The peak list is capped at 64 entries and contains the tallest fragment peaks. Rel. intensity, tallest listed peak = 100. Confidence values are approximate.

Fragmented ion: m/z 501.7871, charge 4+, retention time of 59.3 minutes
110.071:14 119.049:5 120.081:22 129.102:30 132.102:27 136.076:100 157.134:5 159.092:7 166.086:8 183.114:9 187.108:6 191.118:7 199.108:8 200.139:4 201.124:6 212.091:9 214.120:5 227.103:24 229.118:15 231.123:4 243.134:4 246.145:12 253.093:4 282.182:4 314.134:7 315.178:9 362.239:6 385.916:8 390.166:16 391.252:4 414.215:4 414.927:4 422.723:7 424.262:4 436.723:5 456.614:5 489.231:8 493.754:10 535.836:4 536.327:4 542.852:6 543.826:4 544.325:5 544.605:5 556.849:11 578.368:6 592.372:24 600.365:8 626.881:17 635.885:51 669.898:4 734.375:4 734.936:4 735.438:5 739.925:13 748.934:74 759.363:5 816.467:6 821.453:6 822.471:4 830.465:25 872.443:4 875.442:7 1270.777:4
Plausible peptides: {"SARPKLKAFLASPEYVNL": "99%"}
Chemical formula: C93H150N24O25
Calculated monoisotopic mass: 2003.1204 Da
Precursor mass error: -0.5 ppm
Protein's organism: Homo sapiens
Residues whose order the peaks leave open: S1-R3, P4-K7, A8-L10
Peak annotations:
* 120.081 = Imm-F
* 132.102 = y1
* 136.076 = Imm-Y
* 199.108 = internal PE-CO
* 200.139 = internal KA
* 214.120 = internal VN
* 227.103 = internal PE
* 229.118 = y2-NH3
* 246.145 = y2
* 314.134 = internal SPE
* 315.178 = b3
* 390.166 = internal PEY
* 391.252 = b7 2+
* 424.262 = b12 3+
* 456.614 = b13 3+
* 556.849 = b10 2+
* 592.372 = b11 2+
* 626.881 = b12-H2O 2+
* 635.885 = b12 2+
* 734.375 = y6
* 739.925 = b14-H2O 2+
* 748.934 = b14 2+
* 821.453 = b15-H2O 2+
* 830.465 = b15 2+
* 1270.777 = b12

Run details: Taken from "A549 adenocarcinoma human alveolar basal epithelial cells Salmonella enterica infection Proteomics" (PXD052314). Species in the dataset: Escherichia coli and Homo sapiens. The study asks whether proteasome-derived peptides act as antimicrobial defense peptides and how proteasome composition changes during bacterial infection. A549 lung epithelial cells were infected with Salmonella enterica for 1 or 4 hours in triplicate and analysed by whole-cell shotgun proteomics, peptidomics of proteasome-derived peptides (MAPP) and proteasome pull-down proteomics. Experimental condition: strain: A549; material: cells. Protease: none. Fragment spectra were generated by HCD and measured on Orbitrap Exploris 480.